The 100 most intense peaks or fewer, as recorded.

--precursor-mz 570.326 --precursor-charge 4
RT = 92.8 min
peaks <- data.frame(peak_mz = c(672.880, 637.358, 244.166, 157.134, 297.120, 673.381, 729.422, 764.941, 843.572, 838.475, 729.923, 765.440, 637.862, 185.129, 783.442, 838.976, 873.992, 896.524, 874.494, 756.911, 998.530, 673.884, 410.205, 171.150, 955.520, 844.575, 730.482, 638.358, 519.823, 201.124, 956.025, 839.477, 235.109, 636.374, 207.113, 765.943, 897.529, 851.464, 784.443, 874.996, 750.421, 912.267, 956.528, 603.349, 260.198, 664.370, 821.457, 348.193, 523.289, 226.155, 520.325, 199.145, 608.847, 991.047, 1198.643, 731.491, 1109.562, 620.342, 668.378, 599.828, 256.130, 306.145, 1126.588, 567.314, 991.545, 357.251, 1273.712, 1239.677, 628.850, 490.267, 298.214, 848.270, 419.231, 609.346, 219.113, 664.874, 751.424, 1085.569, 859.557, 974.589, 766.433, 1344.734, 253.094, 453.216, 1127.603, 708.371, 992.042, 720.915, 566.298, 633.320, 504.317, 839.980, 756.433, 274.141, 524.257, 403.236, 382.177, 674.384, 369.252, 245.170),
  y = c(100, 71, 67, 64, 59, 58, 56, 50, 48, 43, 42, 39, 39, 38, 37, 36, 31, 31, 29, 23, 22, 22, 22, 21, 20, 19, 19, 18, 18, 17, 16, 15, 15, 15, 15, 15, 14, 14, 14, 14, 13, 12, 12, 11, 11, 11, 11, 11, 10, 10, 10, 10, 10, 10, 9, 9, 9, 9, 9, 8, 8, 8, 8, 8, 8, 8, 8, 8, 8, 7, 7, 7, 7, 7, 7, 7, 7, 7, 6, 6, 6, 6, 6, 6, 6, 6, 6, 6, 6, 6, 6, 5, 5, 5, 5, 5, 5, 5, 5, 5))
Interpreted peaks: 260.20 [y2 +LK], 859.56 [y7], 974.59 [y8 +D], 608.85 [y10++ +NQ], 1273.71 [y11 +G], 637.36 [y11++], 1344.73 [y12 +A], 672.88 [y12++], 729.42 [y13++ +L], 764.94 [y14++ +A], 838.48 [y15++ +F], 873.99 [y16++ +A], 955.52 [y17++ +Y], 991.05 [y18++ +A], 185.13 [b2 +AL], 298.21 [b3 +L], 369.25 [b4 +A], 603.35 [b6 +YA], 750.42 [b7 +F], 821.46 [b8 +A], 628.85 [y11-NH3++], 664.37 [y12-NH3++], 720.92 [y13-NH3++], 756.43 [y14-NH3++], 157.13 [a2], 207.11 [AY-CO internal], 219.11 [AF internal], 235.11 [AY internal], 306.15 [AYA internal], 348.19 [LAY internal], 382.18 [YAF internal], 403.24 [AFAL internal], 419.23 [LAYA internal], 453.22 [AYAF internal], 609.35 [y10++ iso1], 637.86 [y11++ iso1], 638.36 [y11++ iso2], 664.87 [y12-NH3++ iso1], 673.38 [y12++ iso1], 673.88 [y12++ iso2], 674.38 [y12++ iso3], 729.92 [y13++ iso1], 751.42 [b7 iso1], 765.44 [y14++ iso1], 765.94 [y14++ iso2], 766.43 [y14++ iso3], 838.98 [y15++ iso1], 839.48 [y15++ iso2], 839.98 [y15++ iso3], 874.49 [y16++ iso1], 875.00 [y16++ iso2], 956.03 [y17++ iso1], 956.53 [y17++ iso2], 991.55 [y18++ iso1], 992.04 [y18++ iso2]
Proposed peptide: ALLAYAFALAGNQDTKKEILK - 0.99
Chemical formula: C105H172N26O30
Cleavages seen: 13 of 20
Species: Mus musculus
Neutral mass: 2277.275 Da
Order taken from the database: A1-L2, N12-Q13, T15-I19, L20-K21

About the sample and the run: The biological source of the sample is Mus musculus. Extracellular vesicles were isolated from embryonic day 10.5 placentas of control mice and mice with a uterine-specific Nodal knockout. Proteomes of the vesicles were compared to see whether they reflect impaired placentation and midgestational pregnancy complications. Conditions of this sample: material: placental extracellular vesicles; time: embryonic day 10.5; extract: size exclusion chromatography EVs, gel band. Cleaved with trypsin. Instrument: Orbitrap Fusion.